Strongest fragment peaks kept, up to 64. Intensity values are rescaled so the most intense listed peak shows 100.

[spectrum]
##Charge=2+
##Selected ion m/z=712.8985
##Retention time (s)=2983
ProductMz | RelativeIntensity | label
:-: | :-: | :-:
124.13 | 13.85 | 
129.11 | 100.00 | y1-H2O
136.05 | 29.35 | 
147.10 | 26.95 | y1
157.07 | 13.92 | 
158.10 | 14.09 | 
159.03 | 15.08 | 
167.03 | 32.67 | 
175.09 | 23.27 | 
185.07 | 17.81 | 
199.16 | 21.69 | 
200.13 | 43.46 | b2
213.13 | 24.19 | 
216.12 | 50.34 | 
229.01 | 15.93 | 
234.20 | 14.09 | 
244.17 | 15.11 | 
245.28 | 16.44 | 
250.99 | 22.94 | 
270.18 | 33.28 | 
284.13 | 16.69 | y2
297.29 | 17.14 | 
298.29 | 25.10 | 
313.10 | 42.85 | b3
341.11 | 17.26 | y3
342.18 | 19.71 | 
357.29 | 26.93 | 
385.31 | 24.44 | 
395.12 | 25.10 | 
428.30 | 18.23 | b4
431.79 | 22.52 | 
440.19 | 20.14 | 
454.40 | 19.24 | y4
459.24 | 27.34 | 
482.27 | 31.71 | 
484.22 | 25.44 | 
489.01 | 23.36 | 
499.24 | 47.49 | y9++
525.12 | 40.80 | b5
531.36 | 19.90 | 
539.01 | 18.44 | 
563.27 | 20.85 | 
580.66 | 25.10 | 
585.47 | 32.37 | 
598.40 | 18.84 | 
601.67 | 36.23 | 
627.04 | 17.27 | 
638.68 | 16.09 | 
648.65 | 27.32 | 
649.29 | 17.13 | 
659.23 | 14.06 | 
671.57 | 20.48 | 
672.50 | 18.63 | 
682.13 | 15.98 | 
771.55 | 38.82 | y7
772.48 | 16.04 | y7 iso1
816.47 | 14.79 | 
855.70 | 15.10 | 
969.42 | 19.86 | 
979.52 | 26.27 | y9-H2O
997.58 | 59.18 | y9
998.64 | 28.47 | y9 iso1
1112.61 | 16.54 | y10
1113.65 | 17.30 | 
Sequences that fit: {"AKIDPEGLFIGHK": "99%"}
Formula: C66H105N17O18 | Error: +0.1 ppm | Matched intensity: 35% | Bond coverage: 9 of 12 | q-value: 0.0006 | Protein's organism: Fusarium oxysporum | Observed mass: 1423.782 Da | Residues whose order the peaks leave open: A1-K2, G7-F9

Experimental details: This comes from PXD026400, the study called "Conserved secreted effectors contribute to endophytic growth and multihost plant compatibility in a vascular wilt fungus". Taxon: Fusarium oxysporum f. sp. lycopersici 4287. Sample details: strain: 4287; extract: secreted proteins, 3 kDa cutoff concentrate, in-gel trypsin digest. For digestion, trypsin was used. Source instrument: LTQ Orbitrap Elite. Fragments were measured at unit resolution, so match them within 0.5 m/z.